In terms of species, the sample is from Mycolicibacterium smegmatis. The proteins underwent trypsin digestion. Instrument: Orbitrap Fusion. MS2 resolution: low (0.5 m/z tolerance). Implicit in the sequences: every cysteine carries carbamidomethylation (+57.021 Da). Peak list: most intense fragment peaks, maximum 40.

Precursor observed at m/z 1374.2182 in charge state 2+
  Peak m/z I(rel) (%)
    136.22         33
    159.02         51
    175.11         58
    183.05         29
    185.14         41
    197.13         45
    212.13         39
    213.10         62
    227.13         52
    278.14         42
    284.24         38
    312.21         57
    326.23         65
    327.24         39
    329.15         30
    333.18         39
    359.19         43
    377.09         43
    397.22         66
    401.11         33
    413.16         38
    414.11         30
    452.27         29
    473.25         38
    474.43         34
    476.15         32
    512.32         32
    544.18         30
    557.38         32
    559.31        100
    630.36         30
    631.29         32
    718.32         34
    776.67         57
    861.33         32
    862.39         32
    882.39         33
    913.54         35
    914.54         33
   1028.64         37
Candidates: {"VLVYNPDIAPNPPDTIDGLLAPEWK": 0.90}
Neutral mass: 2746.422 Da
Fragment ions:
* 333.18 = y2
* 559.31 = y4
* 630.36 = y5
* 913.54 = y8
* 1028.64 = y9
* 776.67 = y14 2+
* 213.10 = b2
* 312.21 = b3
* 185.14 = a2
* 284.24 = a3
* 136.22 = imm(Y)
* 159.02 = imm(W)